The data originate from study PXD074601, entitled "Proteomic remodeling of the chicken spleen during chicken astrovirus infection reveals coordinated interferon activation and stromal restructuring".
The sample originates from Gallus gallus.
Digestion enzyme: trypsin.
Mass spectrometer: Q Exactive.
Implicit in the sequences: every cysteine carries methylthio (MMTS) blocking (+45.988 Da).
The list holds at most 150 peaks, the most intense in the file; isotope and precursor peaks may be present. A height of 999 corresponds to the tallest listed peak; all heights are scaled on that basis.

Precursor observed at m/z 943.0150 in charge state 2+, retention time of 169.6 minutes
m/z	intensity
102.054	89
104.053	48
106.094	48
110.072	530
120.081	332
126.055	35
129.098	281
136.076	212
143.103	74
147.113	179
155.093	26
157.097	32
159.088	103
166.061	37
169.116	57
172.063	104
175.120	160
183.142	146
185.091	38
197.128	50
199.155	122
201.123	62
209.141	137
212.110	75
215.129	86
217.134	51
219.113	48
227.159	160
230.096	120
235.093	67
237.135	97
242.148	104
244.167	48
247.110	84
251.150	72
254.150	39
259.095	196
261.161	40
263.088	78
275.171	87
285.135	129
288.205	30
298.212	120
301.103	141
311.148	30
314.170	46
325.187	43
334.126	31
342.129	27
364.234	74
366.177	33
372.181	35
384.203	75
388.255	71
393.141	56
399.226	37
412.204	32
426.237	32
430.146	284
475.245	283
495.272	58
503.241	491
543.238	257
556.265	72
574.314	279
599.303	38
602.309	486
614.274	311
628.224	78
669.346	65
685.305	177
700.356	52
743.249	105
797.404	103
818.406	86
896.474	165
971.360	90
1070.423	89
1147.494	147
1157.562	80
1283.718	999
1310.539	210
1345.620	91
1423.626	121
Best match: FAFHVPSLEELAGVLQK 0.99
Modifications: none | Molecular formula: C89H137N21O24 | Calculated monoisotopic mass: 1884.0145 Da | Intensity explained: 41% | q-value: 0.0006 | Protein's organism: Gallus gallus
Ion assignments:
  102.054 imm(E)
  110.072 imm(H)
  120.081 imm(F)
  147.113 y1
  219.113 b2
  242.148 LAG internal
  275.171 y2
  314.170 ELA internal
  384.203 FHV internal
  388.255 y3
  475.245 a4
  503.241 b4
  556.265 PSLEE internal
  574.314 a5
  602.309 b5
  669.346 PSLEEL internal
  1157.562 b10
  1283.718 y12